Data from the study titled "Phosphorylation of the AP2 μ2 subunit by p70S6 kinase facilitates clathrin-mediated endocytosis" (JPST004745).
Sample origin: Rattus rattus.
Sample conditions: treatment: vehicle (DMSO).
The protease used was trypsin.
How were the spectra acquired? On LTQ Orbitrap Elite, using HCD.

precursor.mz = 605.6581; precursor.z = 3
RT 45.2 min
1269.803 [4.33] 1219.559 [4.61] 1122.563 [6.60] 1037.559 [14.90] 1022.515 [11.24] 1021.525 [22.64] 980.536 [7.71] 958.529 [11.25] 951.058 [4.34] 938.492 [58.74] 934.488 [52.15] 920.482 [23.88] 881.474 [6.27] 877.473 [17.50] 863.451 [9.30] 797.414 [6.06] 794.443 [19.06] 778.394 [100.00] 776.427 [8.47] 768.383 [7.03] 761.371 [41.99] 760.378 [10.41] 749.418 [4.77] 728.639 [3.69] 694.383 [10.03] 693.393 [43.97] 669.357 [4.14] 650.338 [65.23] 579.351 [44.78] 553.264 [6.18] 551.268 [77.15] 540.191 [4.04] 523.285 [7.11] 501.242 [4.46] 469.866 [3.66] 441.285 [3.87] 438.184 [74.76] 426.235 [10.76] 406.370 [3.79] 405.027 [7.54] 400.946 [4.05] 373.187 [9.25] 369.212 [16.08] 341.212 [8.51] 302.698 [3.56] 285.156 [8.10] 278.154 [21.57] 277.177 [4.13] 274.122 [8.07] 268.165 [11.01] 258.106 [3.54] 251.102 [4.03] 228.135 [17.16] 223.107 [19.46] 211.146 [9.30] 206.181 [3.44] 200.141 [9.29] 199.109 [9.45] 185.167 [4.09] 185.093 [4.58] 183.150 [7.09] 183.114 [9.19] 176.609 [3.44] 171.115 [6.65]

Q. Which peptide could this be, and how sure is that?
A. [Carbamidomethyl]-IPTPLNTSGVQVIC[Carbamidomethyl]MK
Confidence in the match: 0.90

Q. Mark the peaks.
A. 171.115 (b1), 183.150 (int. PL-CO), 199.109 (int. PT), 200.141 (int. LN-CO), 211.146 (int. PL), 228.135 (int. LN), 268.165 (b2), 274.122 (int. IC[Carbamidomethyl]), 278.154 (y2), 285.156 (int. GVQ), 369.212 (b3), 426.235 (int. TPLN), 438.184 (y3), 523.285 (int. PTPLN), 551.268 (y4), 579.351 (b5), 650.338 (y5), 693.393 (b6), 761.371 (y6-NH3), 776.427 (b7-H2O), 778.394 (y6), 794.443 (b7), 877.473 (y7), 881.474 (b8), 920.482 (b9-H2O), 934.488 (y8), 938.492 (b9), 1021.525 (y9), 1037.559 (b10), 1122.563 (y10)

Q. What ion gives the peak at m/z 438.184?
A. The signal at m/z 438.184 is annotated y3: the last 3 residues (CMK), charge 1+.